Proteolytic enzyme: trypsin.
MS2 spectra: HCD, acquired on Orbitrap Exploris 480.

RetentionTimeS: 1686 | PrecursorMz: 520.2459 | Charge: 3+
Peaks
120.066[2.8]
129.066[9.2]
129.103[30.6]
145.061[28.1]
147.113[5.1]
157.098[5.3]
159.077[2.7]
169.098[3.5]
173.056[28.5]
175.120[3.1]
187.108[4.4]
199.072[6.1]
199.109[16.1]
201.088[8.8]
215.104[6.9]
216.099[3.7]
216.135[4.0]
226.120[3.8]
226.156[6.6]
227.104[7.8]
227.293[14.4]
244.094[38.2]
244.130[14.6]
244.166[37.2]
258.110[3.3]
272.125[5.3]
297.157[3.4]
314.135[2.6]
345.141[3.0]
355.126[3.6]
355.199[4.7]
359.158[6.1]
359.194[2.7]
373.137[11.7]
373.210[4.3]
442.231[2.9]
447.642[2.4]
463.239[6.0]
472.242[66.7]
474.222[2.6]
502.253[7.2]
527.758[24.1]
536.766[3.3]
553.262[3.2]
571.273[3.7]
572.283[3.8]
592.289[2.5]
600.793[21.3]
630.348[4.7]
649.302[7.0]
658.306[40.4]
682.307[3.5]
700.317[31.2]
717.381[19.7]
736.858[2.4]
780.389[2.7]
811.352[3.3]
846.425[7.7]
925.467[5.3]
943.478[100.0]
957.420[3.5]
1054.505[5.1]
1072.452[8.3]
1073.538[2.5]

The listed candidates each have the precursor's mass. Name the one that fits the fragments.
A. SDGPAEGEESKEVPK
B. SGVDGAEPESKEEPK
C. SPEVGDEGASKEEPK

Select B (SGVDGAEPESKEEPK). How many b and y ions match? 2 for A, 18 for B and 9 for C.

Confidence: 0.99
Matched peaks:
y1 147.113
y2 244.166
y3 373.210
y3^2 187.108
y4 502.253
y5 630.348
y6 717.381
y6^2 359.194
y7 846.425
y8 943.478
y8^2 472.242
y9^2 536.766
y10^2 572.283
y11^2 600.793
y12^2 658.306
b2 145.061
b3 244.130
b4 359.158
y1-H2O 129.103
y2-H2O 226.156
y3-H2O 355.199
y8-H2O 925.467
y8-H2O^2 463.239
y9-H2O 1054.505
y9-H2O^2 527.758
y12-H2O^2 649.302
b3-H2O 226.120
a3 216.135
int. GA 129.066
int. GV 157.098
int. DG 173.056
int. EP-CO 199.109
int. AE 201.088
int. VD 215.104
int. EP 227.104
int. DGA 244.094
int. GAE 258.110
int. GVD 272.125
int. PES 314.135
int. DGAE 373.137
int. PESK 442.231
int. ESKE 474.222
int. PESKE 571.273
int. PESKEE 700.317